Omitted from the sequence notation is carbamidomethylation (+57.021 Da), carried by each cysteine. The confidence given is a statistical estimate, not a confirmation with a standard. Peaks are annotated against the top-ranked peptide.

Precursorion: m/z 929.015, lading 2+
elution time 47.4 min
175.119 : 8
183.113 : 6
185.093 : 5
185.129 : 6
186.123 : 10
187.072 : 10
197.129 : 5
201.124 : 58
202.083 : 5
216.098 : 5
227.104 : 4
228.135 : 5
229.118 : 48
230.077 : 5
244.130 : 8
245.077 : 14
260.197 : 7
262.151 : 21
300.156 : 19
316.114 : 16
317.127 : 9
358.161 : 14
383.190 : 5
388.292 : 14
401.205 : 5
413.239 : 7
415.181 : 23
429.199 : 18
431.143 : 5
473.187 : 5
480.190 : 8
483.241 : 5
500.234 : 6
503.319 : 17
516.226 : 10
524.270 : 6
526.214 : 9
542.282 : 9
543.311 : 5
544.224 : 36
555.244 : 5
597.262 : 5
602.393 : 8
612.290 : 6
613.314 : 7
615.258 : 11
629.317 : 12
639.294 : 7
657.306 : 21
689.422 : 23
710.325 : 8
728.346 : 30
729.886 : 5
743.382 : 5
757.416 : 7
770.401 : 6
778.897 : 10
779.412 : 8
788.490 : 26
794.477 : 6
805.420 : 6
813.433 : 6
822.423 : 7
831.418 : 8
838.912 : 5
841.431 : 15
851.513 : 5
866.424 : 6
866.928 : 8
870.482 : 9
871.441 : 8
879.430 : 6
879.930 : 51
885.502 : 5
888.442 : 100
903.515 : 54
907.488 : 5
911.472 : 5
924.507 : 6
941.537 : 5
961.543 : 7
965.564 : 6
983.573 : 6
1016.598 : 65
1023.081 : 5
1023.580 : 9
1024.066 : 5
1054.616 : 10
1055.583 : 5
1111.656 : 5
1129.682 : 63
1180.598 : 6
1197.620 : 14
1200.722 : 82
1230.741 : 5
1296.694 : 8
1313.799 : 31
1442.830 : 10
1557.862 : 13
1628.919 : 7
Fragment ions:
- 185.129: int LA
- 187.072: int AD
- 201.124: a2
- 229.118: b2
- 244.130: int DK
- 245.077: int DE
- 260.197: y2
- 300.156: b3
- 316.114: int ADE
- 358.161: int DEL
- 388.292: y3
- 401.205: int DVSV
- 413.239: int ALID
- 415.181: b4
- 429.199: int LADE
- 503.319: y4
- 516.226: a5
- 526.214: b5-H2O
- 544.224: b5
- 602.393: y5
- 629.317: a6
- 639.294: b6-H2O
- 657.306: b6
- 689.422: y6
- 728.346: b7
- 788.490: y7
- 813.433: a8
- 841.431: b8
- 885.502: y8-H2O
- 903.515: y8
- 1016.598: y9
- 1129.682: y10
- 1200.722: y11
- 1313.799: y12
- 1557.862: y14
- 1628.919: y15
Ranked matches:
- DLADELALIDVSVDKLK - confident
Modifications: none
Bonds covered: 14 of 16
From protein: L-lactate dehydrogenase (LOC101687503, A0A8U0SV46)

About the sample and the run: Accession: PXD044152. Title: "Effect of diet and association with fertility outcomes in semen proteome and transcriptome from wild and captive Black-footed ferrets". The sample material stems from Mustela nigripes. Protein digestion was performed with trypsin.